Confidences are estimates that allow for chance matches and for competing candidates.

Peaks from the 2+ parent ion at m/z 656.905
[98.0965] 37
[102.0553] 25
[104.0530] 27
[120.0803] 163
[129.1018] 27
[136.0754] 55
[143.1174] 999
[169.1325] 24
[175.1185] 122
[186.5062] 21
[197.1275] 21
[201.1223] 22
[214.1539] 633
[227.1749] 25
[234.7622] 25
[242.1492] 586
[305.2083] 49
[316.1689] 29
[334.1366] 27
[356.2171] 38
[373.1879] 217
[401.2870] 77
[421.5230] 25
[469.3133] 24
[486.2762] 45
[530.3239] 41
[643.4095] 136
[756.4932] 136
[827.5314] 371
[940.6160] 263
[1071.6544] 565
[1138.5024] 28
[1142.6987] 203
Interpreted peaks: 175.1185 is y1; 401.2870 is y3; 530.3239 is y4; 643.4095 is y5; 756.4932 is y6; 827.5314 is y7; 940.6160 is y8; 1071.6544 is y9; 1142.6987 is y10; 242.1492 is b2; 373.1879 is b3; 486.2762 is b4; 143.1174 is a1; 214.1539 is a2; 227.1749 is IL internal; 316.1689 is AML internal; 356.2171 is ILE internal; 102.0553 is immonium E; 104.0530 is immonium M
Candidates:
  (+57.02)-LAMLAILELLR - likely, 75%
Observed mass: 1311.795 Da

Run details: This sample is of Phaeodactylum tricornutum origin. The peptides result from digestion with trypsin. The mass spectrometer was Q Exactive Plus.